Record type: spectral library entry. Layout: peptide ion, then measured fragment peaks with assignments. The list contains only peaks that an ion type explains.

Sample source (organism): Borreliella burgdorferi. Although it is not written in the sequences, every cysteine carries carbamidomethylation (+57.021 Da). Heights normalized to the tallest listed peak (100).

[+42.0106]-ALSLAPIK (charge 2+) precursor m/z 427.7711
84.081; 9 = imm. K-17
86.060; 12 = a1
86.097; 100 = imm. L/I
114.055; 9 = b1
129.103; 23 = y1-18
130.087; 9 = y1-17
147.113; 22 = y1
199.144; 13 = a2
227.140; 55 = b2
242.187; 2 = y2-18
260.198; 20 = y2
340.224; 4 = y3-17
362.243; 5 = y7-18(2+)
723.480; 2 = y7-18
Confidence in the match: near certain

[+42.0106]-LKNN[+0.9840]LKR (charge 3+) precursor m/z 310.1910
84.081; 10 = imm. K-17
86.097; 100 = imm. L/I
87.056; 4 = imm. N
112.087; 2 = imm. R-17
158.093; 2 = y1-17
175.119; 29 = y1
200.140; 2 = y3-17(2+)
202.082; 2 = int. NN[+0.9840]-28
208.653; 11 = y3(2+)
230.078; 4 = int. NN[+0.9840]
256.203; 5 = a2
266.167; 3 = y4(2+)
286.188; 5 = y2-17
303.215; 23 = y2
314.675; 5 = y5-17(2+)
323.188; 7 = y5(2+)
343.162; 3 = int. NN[+0.9840]L
399.272; 2 = y3-17
416.299; 21 = y3
513.316; 2 = y4-18
514.301; 2 = y4-17
531.326; 23 = y4
628.342; 10 = y5-17
645.369; 35 = y5
Confidence in the match: near certain

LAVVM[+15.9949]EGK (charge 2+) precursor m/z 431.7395
84.045; 7 = imm. E-18
84.081; 65 = imm. K-17
86.097; 100 = imm. L/I
102.055; 5 = imm. E
129.102; 69 = y1-18
130.087; 16 = y1-17
147.113; 22 = y1
157.134; 31 = a2
185.129; 26 = b2
204.135; 8 = y2
315.168; 5 = y3-18
333.179; 6 = y3
416.216; 7 = y4-64
480.215; 17 = y4
515.286; 10 = y5-64
579.285; 22 = y5
614.355; 18 = y6-64
678.354; 24 = y6
685.393; 15 = y7-64
749.392; 16 = y7
Confidence in the match: near certain